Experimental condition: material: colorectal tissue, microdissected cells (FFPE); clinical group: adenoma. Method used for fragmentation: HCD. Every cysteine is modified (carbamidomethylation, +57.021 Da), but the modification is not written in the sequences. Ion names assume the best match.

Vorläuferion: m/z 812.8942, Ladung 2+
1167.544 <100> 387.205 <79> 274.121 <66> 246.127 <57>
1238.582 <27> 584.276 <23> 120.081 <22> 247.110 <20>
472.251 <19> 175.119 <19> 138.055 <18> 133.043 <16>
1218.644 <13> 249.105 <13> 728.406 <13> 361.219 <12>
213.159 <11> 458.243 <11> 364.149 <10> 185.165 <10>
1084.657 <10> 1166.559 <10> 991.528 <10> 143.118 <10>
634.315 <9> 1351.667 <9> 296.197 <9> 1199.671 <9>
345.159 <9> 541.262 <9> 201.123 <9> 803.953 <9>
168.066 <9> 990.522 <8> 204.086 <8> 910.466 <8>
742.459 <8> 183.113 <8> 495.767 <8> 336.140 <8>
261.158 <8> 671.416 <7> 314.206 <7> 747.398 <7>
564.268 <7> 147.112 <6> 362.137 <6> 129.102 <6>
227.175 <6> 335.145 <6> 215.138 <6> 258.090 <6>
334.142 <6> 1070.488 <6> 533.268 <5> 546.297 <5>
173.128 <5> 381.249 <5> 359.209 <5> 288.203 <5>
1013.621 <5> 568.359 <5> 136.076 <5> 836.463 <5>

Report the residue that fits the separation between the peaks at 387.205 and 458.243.
The step is 71.038; alanine (A) has residue mass 71.037 and matches it.

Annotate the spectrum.
133.04	a1
136.08	Y immonium
175.12	y1
215.14	int LT
227.18	int LL
246.13	a2
258.09	int PC
274.12	b2
359.21	a3
361.22	y3
387.21	b3
458.24	b4
533.27	y5
584.28	y10²⁺
634.32	y6
747.40	y7
910.47	y8
1070.49	y9
1167.54	y10
1238.58	y11
1351.67	y12

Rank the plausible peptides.
  CLLAPCYLTGDSVR: 0.99

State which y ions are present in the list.
y1, y3, y5, y6, y7, y8, y9, y10, y11 and y12.

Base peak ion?
Ion: y10. m/z: 1167.544. Corresponds to the last 10 residues (PCYLTGDSVR), charge 1+.